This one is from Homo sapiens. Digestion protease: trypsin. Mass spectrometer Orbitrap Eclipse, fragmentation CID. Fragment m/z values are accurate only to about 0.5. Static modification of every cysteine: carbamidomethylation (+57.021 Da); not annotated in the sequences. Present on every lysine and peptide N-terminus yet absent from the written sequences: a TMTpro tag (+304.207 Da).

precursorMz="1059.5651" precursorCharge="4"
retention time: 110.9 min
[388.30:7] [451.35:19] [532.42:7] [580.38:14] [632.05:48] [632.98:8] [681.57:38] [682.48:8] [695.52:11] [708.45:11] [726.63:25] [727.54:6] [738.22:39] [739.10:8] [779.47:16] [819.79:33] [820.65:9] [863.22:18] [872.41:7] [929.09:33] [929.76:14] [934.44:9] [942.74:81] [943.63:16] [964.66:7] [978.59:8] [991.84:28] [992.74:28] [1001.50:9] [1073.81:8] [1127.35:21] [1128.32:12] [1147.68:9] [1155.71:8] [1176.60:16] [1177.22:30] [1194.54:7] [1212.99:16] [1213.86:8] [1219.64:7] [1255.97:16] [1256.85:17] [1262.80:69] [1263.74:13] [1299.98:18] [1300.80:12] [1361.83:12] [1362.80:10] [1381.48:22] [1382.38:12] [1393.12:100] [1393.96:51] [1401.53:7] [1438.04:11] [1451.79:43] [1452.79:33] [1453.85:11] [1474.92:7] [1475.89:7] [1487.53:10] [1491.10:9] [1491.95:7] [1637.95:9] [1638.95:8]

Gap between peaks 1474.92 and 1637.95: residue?
The gap comes to 163.03. The residue that fits is tyrosine (Y), residue mass 163.06.

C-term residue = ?
K (lysine).

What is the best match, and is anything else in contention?
AFVEQVANVVLYSSDYYVKPVAM[Oxidation]EEAQEK [secure]

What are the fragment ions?
- 451.35: y1
- 580.38: y2
- 632.05: b9²⁺
- 681.57: b10²⁺
- 708.45: y3
- 726.63: y10²⁺
- 738.22: b11²⁺
- 779.47: y4
- 819.79: b12²⁺
- 863.22: b13²⁺
- 942.74: y11²⁺
- 978.59: b6
- 1073.81: y13²⁺
- 1127.35: b17²⁺
- 1176.60: b18²⁺
- 1212.99: y15²⁺
- 1262.80: b9
- 1263.74: b9 13C
- 1299.98: y17²⁺
- 1361.83: b10
- 1362.80: b10 13C
- 1381.48: y18²⁺
- 1393.12: b19²⁺
- 1438.04: y19²⁺
- 1451.79: y10
- 1452.79: y10 13C
- 1474.92: b11
- 1475.89: b11 13C
- 1487.53: y20²⁺
- 1491.10: b21²⁺
- 1637.95: b12
- 1638.95: b12 13C

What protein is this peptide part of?
S-arrestin (SAG, P10523), residues 243 to 271.

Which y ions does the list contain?
y1, y2, y3, y4, y10, y11, y13, y15, y17, y18, y19 and y20.